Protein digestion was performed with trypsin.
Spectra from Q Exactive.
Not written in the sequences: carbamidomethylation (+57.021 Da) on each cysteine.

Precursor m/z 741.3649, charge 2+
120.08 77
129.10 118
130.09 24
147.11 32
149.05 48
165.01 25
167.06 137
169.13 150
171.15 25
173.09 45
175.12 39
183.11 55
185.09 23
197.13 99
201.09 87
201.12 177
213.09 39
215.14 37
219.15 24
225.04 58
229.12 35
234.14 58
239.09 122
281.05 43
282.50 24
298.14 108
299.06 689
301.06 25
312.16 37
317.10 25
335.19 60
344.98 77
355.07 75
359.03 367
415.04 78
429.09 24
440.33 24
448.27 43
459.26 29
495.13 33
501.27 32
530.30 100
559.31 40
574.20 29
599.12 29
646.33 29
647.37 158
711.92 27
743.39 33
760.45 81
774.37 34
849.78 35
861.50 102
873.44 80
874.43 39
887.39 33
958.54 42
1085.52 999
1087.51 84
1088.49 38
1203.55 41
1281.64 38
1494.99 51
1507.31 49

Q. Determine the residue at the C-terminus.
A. R, arginine.

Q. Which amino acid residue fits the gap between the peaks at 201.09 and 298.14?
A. Taking the difference yields 97.05, in agreement with proline (P), residue mass 97.05.

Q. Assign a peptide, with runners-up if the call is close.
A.
1. AEPVPDVEDAAAAAR (0.99)

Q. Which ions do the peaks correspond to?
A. y11 at 1085.52, b3 at 298.14, y6 at 530.30, b2 at 201.09, y9 at 873.44, a2 at 173.09, y1 at 175.12, y13 at 1281.64, internal-VPD at 312.16, y8 at 774.37, y5 at 459.26

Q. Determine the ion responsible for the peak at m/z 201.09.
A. The identity of the m/z 201.09 peak is b2: the first 2 residues (AE), charge 1+.